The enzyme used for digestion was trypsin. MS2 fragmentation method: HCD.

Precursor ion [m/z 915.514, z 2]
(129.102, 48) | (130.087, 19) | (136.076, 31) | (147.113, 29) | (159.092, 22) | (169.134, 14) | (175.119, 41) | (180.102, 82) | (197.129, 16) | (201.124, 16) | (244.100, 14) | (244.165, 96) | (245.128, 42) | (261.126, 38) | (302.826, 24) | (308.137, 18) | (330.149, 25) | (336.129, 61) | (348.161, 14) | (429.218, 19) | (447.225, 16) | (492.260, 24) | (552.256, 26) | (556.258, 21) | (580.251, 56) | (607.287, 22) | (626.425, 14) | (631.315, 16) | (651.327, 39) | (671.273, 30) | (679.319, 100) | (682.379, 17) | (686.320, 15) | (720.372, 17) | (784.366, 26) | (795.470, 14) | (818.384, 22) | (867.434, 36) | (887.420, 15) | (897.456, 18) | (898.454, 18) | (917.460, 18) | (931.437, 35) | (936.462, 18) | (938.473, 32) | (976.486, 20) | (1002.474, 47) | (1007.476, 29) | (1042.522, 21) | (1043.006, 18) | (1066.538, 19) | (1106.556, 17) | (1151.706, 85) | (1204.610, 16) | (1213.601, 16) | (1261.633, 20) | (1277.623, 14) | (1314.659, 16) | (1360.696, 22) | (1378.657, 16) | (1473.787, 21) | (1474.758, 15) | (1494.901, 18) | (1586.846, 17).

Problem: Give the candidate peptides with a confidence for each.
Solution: [Gln->pyro-Glu]-QSHPFVPTVLDGVLLPK
Match probability: 99%

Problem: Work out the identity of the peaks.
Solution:
b6 679.32
y2 244.17
y11 1151.71
b3 336.13
b5 580.25
y1-H2O 129.10
a6 651.33
y1 147.11
a5 552.26
b13 1360.70
b14 1473.79
b12 1261.63
b9 976.49
y1-NH3 130.09
a3 308.14
y14 1494.90
b15 1586.85
b11 1204.61
b12²⁺ 631.32
y6 626.43
Further peaks fit a co-eluting peptide: IM[Oxidation]SVVDPNHSGLVTFQAFIDFM[Oxidation]SR, charge 3, m/z 915.11; its peaks: y1 175.12, b2 261.13, b3 348.16, b4 447.23, y4 556.26, y6 784.37, y7 931.44, y8 1002.47